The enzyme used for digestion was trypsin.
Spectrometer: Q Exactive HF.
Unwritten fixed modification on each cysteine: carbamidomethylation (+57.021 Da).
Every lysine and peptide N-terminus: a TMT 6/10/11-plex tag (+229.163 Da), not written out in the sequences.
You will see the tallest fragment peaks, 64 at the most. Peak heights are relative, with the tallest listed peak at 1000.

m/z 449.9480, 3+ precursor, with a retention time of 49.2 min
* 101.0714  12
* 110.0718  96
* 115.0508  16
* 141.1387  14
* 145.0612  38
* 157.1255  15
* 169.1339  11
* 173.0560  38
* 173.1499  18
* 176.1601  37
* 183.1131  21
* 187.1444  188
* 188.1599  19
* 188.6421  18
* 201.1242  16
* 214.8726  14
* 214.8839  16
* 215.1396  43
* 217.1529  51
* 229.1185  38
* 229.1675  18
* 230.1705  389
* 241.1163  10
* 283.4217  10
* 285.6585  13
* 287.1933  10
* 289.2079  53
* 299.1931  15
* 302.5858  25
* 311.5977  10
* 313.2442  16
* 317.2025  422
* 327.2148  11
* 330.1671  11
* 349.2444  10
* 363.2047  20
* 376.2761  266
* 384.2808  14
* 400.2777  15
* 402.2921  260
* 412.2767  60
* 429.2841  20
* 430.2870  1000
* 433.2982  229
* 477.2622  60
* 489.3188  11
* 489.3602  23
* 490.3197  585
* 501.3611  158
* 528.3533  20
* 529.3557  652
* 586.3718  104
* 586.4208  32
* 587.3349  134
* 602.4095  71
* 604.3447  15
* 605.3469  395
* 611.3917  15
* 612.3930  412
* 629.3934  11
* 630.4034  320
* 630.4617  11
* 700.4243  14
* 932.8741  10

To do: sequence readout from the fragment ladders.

The precursor ion (m/z 449.9480, charge 3+) has a neutral mass of 1346.822 Da.

The y-ion series, read from the C-terminus, with a start of 19.018 (water plus a proton):
y1 376.2761: +357.2583 = K(+229.16)
y2 433.2982: +57.0221 = G
y3 490.3197: +57.0215 = G
y4 605.3469: +115.0272 = D
Delta (MH+ - last y): 742.48 = a gap of unknown composition

b series (read from the N-terminus; start 1.007, a proton):
b1 317.2025: +316.1952 = S with the terminal +229.16
b2 430.2870: +113.0845 = L/I
b3 529.3557: +99.0687 = V
b4 630.4034: +101.0477 = T

b 630.4034 plus y 605.3469 differs from the neutral mass plus two protons by 113.09 = L/I

Calculated mass 1346.818 Da; matched peptide SLVTLDGGK. The mass differences alone cannot distinguish L from I.

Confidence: 99%
Annotated peaks: b2 430.2870; b3 529.3557; y3 490.3197; b1 317.2025; b4-H2O 612.3930; y4 605.3469; intact tag 230.1705; b4 630.4034; y1 376.2761; a2 402.2921; y2 433.2982; internal-TL-CO 187.1444; a3 501.3611; y4-H2O 587.3349; a4 602.4095; b2-H2O 412.2767; a1 289.2079; y2²⁺ 217.1529; internal-TL 215.1396; internal-DG-CO 145.0612; internal-LD 229.1185; internal-DG 173.0560; internal-VT-H2O 183.1131; y1²⁺ 188.6421; internal-GG 115.0508; internal-VT 201.1242; y5-H2O 700.4243; internal-TLD 330.1671